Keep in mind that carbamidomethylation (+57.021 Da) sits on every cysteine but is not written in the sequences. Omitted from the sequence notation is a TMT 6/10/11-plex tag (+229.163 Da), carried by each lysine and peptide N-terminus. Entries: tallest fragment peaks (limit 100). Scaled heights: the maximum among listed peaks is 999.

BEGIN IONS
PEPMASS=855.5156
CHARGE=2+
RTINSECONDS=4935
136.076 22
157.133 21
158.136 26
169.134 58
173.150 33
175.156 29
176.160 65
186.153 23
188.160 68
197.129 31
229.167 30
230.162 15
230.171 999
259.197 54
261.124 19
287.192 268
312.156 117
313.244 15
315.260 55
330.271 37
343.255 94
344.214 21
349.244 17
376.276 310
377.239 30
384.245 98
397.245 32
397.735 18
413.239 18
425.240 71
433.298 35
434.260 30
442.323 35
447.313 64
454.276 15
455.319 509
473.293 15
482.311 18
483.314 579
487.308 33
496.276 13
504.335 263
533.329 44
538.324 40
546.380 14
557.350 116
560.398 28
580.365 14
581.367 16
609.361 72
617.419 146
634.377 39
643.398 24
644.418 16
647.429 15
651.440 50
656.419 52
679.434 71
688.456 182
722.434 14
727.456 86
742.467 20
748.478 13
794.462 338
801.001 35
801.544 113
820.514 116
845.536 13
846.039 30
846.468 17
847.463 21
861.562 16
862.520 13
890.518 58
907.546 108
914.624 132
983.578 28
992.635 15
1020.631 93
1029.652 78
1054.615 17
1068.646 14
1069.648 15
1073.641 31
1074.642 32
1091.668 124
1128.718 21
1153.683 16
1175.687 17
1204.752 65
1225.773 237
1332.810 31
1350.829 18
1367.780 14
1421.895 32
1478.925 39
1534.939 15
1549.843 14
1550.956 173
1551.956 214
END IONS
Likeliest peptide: IVDVAYPYIAK
Confidence in the match: 90%
Modifications: only the fixed ones
Formula: C77[13C]8H134N14[15N]2O20
Error: -0.2 ppm
Cleavages seen: 9 of 10
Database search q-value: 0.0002
Protein's organism: Synechococcus elongatus
Precursor neutral mass: 1709.017 Da
Stretches of unproven order: P7-Y8
Marked peaks: {"imm. Y": 136.076, "cleaved tag": 230.171, "a1": 315.260, "b1": 343.255, "y1": 376.276, "b2": 442.323, "y2": 447.313, "b3": 557.350, "y3": 560.398, "b4": 656.419, "b5": 727.456, "y5": 820.514, "a6": 862.520, "b6": 890.518, "y6": 983.578, "y7": 1054.615, "y8": 1153.683, "y10": 1367.780}

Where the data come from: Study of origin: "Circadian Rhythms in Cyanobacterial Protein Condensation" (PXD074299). The sample comes from Synechococcus elongatus PCC 7942 = FACHB-805. The protease here was trypsin. Spectra were recorded on Orbitrap Fusion Lumos using HCD fragmentation.